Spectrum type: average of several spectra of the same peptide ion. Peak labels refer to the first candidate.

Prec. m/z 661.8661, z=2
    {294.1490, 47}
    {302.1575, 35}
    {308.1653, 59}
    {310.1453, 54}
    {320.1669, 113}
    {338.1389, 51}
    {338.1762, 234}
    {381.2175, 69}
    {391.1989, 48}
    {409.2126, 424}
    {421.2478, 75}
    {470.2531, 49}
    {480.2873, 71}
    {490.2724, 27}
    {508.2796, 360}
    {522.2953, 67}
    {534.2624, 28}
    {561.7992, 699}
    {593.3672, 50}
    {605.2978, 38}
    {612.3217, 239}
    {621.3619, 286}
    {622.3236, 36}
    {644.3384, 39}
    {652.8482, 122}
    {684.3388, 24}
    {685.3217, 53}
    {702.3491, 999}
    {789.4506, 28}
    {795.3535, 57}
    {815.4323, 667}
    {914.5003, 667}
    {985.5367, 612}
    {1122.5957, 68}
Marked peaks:
534.26	y4
605.30	y5 +A
702.35	y6 +P
815.43	y7 +L
914.50	y8 +V
985.54	y9 +A
1122.60	y10 +H
561.80	y10^2+
612.32	y11^2+ +T
338.18	b3 +VTH
409.21	b4 +A
508.28	b5 +V
621.36	b6 +L
789.45	b8 +PA
684.34	y6-H2O
685.32	y6-NH3
320.17	b3-H2O
391.20	b4-H2O
490.27	b5-H2O
381.22	a4
480.29	a5
593.37	a6
652.85	precursor-H2O^2+
308.17	internal HAV
310.15	internal THA
421.25	internal HAVL
Assignment: VTHAVLPAMVER (prob. 99%)
Explained intensity: 94% | Backbone bonds with an ion: 8 of 11 | Residues the ladder does not order: M9-R12

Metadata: The analysed material came from Zea mays. The experiment used CID for fragmentation.